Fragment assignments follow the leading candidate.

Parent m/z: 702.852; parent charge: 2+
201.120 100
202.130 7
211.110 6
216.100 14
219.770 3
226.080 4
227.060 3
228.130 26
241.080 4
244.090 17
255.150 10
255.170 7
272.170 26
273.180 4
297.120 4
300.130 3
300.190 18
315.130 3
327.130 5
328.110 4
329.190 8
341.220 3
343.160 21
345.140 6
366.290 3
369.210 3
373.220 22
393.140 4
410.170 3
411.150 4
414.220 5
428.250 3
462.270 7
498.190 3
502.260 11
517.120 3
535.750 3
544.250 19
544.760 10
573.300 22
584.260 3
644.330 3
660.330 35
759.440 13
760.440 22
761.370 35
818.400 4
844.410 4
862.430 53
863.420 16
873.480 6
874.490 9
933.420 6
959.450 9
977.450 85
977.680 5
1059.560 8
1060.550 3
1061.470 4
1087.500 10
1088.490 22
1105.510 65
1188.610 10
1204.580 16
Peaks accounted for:
b2	201.12
QD internal	244.09
y2-NH3	255.15
y2	272.17
b3	300.19
QDT-H2O internal	327.13
LVQ internal	341.22
VQD internal	343.16
QDT internal	345.14
y3	373.22
b4	428.25
y4	502.26
y10-H2O^2	544.25
y5	573.30
b6	644.33
y6	660.33
y7	761.37
y8-H2O	844.41
y8	862.43
y9-H2O	959.45
y9	977.45
y10-H2O	1087.50
y10-NH3	1088.49
y10	1105.51
y11	1204.58
Proposed peptides:
- SLVQDTTSAETPR (0.99)
Chemical formula: C57H97N17O24; Backbone bonds with an ion: 10 of 12; Protein's organism: Rattus norvegicus; Precursor neutral mass: 1403.689 Da; Termini: one end was not made by the enzyme; Order not fixed by the main ion series: S1-L2, P12-R13

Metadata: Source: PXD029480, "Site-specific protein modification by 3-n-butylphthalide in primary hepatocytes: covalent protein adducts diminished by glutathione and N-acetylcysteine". The sample material stems from Rattus norvegicus. Digest: trypsin. Spectra were acquired on Q Exactive HF-X.